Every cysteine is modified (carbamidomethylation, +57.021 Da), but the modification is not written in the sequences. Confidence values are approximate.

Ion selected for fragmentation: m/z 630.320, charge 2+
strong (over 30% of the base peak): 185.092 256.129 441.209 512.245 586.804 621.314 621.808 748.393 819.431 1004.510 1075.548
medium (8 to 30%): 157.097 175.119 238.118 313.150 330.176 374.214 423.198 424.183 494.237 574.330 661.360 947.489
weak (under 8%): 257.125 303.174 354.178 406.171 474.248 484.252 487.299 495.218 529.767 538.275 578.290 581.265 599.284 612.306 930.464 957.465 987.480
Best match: SPAGQASSSLAQR 99%
Modified residues: none
Theoretical neutral mass: 1258.6266 Da
Backbone bonds with an ion: 12 of 12
Neutral mass: 1258.625 Da
Peaks accounted for:
157.10  a2
175.12  y1
185.09  b2
238.12  b3-H2O
256.13  b3
257.13  internal-AGQ
303.17  y2
313.15  b4
354.18  internal-PAGQ
374.21  y3
423.20  b5-H2O
424.18  b5-NH3
441.21  b5
474.25  y9++
484.25  a6
487.30  y4
494.24  b6-H2O
495.22  b6-NH3
512.25  b6
529.77  y11-NH3++
538.28  y11++
574.33  y5
578.29  y12-NH3++
581.27  b7-H2O
586.80  y12++
599.28  b7
621.31  precursor-H2O++
621.81  precursor-NH3++
661.36  y6
748.39  y7
819.43  y8
930.46  y9-NH3
947.49  y9
957.47  b11
987.48  y10-NH3
1004.51  y10
1075.55  y11

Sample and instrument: Experimental condition: run type: standard. Fragmentation | HCD. Origin: chemical peptide synthesis.